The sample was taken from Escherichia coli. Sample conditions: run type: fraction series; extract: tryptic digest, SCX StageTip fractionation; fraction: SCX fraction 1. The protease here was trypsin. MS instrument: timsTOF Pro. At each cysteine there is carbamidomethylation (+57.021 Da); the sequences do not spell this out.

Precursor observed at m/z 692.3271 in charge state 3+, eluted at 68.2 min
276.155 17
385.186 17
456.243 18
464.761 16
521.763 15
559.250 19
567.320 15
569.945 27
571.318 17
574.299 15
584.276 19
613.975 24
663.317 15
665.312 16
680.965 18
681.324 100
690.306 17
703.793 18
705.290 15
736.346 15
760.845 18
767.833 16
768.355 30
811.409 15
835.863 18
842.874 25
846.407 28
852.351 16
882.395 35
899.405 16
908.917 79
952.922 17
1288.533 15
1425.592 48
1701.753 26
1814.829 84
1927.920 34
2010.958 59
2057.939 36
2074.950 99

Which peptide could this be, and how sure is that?
M[Oxidation]IIYLHGFDSNSPGNHEK
Estimated confidence: 0.99

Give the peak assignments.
{"y2": 276.16, "y5": 584.28, "y6-H2O": 663.32, "y6": 681.32, "y14-H2O(2+)": 760.85, "y7": 768.36, "y15-NH3(2+)": 842.87, "y8": 882.40, "y16-NH3(2+)": 899.41, "y12": 1288.53, "y13": 1425.59, "y15": 1701.75, "y16": 1814.83, "y17": 1927.92, "parent": 2074.95}

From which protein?
UPF0227 protein YcfP (ycfP, P0A8E3), residues 1 to 18.

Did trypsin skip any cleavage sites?
No.

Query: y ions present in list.
y2, y5, y6, y7, y8, y12, y13, y15, y16 and y17.